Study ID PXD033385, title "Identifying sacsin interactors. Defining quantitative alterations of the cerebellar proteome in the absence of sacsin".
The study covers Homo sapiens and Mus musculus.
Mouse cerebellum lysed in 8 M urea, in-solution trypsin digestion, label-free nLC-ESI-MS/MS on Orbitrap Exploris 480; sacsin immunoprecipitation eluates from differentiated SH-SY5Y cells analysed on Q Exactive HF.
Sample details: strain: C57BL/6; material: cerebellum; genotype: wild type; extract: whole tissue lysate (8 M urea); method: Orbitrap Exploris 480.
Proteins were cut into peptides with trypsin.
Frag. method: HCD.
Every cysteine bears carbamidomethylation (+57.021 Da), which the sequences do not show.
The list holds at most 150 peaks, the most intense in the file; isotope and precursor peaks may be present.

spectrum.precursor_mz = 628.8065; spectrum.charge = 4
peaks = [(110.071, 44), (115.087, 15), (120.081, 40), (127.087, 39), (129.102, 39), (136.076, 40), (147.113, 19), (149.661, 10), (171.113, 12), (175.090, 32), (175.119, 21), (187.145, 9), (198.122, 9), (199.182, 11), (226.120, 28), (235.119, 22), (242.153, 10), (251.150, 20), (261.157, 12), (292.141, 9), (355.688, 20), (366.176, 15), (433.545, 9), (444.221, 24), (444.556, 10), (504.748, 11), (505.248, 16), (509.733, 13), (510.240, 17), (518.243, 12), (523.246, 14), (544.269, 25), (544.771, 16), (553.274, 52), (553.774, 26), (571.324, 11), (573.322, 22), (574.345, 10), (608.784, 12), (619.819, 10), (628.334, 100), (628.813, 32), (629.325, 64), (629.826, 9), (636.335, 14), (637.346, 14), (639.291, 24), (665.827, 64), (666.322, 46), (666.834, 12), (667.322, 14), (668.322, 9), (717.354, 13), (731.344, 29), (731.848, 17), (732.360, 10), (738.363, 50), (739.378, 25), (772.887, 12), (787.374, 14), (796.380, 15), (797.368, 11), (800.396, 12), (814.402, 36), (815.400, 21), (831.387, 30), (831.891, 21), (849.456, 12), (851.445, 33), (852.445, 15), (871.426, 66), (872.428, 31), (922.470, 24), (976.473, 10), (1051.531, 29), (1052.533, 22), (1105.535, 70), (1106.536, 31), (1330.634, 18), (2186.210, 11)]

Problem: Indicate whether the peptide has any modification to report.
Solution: No reportable modification.

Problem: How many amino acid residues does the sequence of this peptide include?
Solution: The peptide is 22 residues long.

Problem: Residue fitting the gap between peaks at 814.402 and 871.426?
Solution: Observed 57.024, residue mass 57.021, matched to glycine (G).

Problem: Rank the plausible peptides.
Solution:
#1 AMDLHAVLAEMPQPHGPPMQWR (0.99)

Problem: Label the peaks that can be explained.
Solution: 1105.535 -> y9, 871.426 -> y7, 665.827 -> y11++, 553.274 -> y9++, 738.363 -> b7, 110.071 -> imm. H, 814.402 -> y6, 851.445 -> b8, 175.090 -> a2, 872.428 -> y7 isotope, 1106.536 -> y9 isotope, 831.387 -> y14++, 1051.531 -> b10, 731.344 -> y12++, 226.120 -> int PQ, 553.774 -> y9++ isotope, 922.470 -> b9, 444.221 -> y11+++, 639.291 -> b6, 235.119 -> int PH, 1052.533 -> b10 isotope, 175.119 -> y1, 815.400 -> y6 isotope, 831.891 -> y14++ isotope, 251.150 -> int LH, 1330.634 -> y11, 731.848 -> y12++ isotope, 852.445 -> b8 isotope, 366.176 -> int DLH, 717.354 -> y5, 608.784 -> y10-NH3++, 171.113 -> int AV, 504.748 -> y8++, 797.368 -> y6-NH3, 732.360 -> y19+++, 444.556 -> y11+++ isotope, 292.141 -> int PHG, 198.122 -> int PQ-CO

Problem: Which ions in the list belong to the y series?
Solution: y1, y5, y6, y7, y8, y9, y11, y12, y14 and y19.